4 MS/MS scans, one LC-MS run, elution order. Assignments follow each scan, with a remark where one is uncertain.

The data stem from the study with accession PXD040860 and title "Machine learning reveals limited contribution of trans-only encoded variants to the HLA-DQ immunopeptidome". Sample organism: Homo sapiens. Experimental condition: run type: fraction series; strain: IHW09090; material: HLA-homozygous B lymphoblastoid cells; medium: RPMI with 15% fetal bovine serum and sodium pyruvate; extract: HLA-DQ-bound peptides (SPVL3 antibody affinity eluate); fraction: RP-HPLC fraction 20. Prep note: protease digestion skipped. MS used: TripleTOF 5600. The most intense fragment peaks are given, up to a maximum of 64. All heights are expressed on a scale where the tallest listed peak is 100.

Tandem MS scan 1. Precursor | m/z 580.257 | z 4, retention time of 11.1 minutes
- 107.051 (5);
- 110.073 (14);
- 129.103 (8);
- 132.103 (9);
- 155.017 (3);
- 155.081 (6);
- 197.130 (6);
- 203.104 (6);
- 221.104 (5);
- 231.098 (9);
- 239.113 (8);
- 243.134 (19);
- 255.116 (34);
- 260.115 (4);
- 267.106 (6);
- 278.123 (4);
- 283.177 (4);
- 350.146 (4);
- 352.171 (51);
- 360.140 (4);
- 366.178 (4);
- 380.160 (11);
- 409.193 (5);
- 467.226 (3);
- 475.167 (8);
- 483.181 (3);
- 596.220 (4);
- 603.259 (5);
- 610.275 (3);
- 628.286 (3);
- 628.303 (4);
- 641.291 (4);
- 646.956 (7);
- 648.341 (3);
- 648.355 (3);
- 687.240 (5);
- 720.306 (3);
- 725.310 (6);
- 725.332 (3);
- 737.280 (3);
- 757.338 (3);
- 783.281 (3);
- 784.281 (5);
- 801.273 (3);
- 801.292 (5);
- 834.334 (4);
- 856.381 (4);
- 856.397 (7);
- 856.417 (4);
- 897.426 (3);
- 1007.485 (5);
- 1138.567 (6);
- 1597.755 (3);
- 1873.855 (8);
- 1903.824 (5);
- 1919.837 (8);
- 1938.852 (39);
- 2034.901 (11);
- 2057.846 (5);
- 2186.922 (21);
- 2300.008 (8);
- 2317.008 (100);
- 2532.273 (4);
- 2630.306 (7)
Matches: unknown

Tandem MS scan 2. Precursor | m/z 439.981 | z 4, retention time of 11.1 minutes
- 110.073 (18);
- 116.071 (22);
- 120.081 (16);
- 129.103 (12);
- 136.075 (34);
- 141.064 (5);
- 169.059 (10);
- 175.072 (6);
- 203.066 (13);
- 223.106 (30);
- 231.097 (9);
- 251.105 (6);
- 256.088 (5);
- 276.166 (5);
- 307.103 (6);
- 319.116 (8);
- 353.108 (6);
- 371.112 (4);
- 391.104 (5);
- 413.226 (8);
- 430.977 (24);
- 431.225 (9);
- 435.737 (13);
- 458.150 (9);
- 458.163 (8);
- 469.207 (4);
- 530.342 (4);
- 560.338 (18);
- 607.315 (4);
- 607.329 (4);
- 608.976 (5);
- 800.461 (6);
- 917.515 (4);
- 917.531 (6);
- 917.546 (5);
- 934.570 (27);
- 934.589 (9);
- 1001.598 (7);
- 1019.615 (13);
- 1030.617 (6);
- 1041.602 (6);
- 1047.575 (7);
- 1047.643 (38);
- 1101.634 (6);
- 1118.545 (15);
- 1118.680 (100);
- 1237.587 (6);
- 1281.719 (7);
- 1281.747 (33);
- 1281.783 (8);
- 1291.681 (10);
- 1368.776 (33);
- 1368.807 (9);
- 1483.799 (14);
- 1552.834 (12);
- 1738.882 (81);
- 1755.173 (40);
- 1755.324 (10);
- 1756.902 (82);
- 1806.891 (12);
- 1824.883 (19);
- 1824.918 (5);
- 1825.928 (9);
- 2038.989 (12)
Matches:
  EGSDSYAITFRARGKV (90%)
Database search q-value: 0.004
Protein: 1-phosphatidylinositol 4,5-bisphosphate phosphodiesterase gamma-2 (PLCG2, P16885)
Order taken from the database: E1-S3, I8-R11, A12-V16
Peak identities: 530.34 (y5) | 1047.64 (y9) | 1118.68 (y10) | 1281.75 (y11) | 1368.78 (y12) | 1483.80 (y13) | 917.53 (y8-NH3) | 1030.62 (y9-NH3) | 1552.83 (y14-H2O) | 169.06 (b2-H2O) | 458.15 (b5-H2O) | 1756.90 (parent) | 120.08 (F immonium) | 136.08 (Y immonium)

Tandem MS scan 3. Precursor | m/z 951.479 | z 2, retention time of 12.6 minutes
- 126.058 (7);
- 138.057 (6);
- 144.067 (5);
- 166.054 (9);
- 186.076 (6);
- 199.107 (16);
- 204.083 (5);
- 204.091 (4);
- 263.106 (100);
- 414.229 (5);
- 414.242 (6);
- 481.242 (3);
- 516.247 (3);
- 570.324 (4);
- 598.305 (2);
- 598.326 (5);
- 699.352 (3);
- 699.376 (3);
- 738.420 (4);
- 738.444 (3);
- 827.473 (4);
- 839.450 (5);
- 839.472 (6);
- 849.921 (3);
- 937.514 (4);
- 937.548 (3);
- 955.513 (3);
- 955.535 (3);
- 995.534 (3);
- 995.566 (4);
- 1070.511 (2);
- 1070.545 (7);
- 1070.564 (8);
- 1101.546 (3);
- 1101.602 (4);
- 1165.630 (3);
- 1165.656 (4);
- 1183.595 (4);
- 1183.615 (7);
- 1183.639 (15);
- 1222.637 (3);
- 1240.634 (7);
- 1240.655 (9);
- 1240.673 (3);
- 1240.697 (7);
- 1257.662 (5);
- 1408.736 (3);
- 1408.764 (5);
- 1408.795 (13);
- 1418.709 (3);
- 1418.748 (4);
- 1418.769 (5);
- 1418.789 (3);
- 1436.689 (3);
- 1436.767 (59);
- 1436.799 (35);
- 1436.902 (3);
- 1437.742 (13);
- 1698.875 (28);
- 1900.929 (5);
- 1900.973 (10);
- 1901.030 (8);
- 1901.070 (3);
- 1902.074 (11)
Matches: unassigned

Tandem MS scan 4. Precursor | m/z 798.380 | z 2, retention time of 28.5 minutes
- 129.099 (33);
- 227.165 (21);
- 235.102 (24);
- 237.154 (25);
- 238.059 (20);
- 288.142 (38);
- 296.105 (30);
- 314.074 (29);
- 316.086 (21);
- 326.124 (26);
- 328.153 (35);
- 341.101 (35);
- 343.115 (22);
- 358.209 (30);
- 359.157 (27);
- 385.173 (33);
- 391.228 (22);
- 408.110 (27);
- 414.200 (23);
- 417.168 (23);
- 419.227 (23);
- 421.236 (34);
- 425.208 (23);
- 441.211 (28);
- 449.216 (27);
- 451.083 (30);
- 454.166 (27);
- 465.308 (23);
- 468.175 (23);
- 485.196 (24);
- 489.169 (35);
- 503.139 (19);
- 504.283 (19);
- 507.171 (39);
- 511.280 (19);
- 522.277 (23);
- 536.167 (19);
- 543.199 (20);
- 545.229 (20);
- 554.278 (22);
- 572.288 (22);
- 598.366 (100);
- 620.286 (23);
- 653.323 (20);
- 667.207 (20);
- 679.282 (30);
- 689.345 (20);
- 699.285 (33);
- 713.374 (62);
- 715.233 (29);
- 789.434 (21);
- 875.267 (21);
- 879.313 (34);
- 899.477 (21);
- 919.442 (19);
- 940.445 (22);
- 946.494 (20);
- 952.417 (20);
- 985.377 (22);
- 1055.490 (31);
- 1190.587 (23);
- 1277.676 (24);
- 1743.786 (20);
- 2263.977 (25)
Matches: unknown